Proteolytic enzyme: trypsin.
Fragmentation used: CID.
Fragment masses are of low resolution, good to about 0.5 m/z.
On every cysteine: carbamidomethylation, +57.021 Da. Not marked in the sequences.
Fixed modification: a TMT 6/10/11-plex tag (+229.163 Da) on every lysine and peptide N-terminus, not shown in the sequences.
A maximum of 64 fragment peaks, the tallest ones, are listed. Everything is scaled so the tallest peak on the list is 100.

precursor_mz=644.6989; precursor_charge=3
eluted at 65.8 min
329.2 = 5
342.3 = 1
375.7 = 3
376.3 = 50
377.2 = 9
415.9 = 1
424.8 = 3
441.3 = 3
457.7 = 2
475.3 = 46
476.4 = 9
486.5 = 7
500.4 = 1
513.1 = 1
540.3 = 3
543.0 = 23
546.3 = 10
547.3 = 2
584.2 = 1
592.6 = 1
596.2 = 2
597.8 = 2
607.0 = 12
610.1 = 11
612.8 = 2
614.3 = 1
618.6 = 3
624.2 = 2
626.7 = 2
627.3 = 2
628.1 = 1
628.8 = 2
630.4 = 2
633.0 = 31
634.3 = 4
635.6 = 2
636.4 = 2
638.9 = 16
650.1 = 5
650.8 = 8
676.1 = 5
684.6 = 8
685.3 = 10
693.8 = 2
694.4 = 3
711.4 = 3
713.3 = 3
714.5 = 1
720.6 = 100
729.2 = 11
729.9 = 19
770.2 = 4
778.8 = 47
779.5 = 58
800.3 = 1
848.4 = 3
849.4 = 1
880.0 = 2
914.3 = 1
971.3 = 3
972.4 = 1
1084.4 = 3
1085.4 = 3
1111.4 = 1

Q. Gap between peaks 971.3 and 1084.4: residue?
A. The gap comes to 113.1. The residue that fits is leucine or isoleucine (L/I), residue mass 113.1.

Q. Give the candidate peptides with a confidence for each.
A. VPSAESGGGLQSSAVK
How sure: high

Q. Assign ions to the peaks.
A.
- 720.6: y5
- 376.3: y1
- 778.8: b15(2+)
- 475.3: y2
- 543.0: b10(2+)
- 638.9: precursor-H2O(3+)
- 607.0: b11(2+)
- 610.1: y11(2+)
- 729.2: b14(2+)
- 546.3: y3
- 476.4: y2 isotope
- 377.2: y1 isotope
- 486.5: b9(2+)
- 329.2: b1
- 713.3: b5
- 424.8: y6(2+)
- 1084.4: b10
- 971.3: b9
- 848.4: y6
- 1085.4: b10 isotope
- 547.3: y3 isotope
- 693.8: b13(2+)
- 849.4: y6 isotope
- 972.4: b9 isotope
- 714.5: b5 isotope

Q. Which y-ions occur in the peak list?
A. y1, y2, y3, y5, y6 and y11.